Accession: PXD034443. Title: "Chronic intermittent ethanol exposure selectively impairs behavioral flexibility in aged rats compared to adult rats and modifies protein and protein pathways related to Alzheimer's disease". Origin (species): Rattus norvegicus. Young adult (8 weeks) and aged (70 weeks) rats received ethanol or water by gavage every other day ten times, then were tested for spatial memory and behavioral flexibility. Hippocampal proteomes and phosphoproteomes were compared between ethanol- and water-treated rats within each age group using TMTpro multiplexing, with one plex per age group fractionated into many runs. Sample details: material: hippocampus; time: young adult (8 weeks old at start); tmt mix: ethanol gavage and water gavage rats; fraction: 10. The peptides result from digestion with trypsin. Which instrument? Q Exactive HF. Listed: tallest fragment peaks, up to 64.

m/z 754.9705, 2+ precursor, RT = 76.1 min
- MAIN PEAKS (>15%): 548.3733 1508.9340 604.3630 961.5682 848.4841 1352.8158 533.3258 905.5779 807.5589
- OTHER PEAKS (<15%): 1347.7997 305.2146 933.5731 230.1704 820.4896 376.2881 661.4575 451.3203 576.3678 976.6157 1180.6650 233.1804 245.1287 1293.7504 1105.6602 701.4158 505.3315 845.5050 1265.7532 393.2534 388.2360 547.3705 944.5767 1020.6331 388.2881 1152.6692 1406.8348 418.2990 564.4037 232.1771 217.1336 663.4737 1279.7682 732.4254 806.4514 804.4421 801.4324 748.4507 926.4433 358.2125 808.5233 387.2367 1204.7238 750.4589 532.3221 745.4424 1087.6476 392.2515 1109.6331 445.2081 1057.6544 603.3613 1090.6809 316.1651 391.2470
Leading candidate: [TMTpro]-VEAPFIPK[TMTpro]
Reliability: secure
Monoisotopic mass: 1507.9259 Da | Error: +0.3 ppm | Backbone bonds with an ion: 7 of 7
Labelled peaks:
internal PF-28: 217.13
internal PF: 245.13
tag ion: 305.21
internal APF: 316.17
internal PFI: 358.21
a1: 376.29
internal EAPF: 445.21
y1: 451.32
a2: 505.33
b2: 533.33
y2: 548.37
a3: 576.37
b3: 604.36
y3: 661.46
b4: 701.42
y4: 808.52
a5: 820.49
b5: 848.48
y5: 905.58
a6: 933.57
b6: 961.57
y6: 976.62
y7-18: 1087.65
y7: 1105.66
p: 1508.93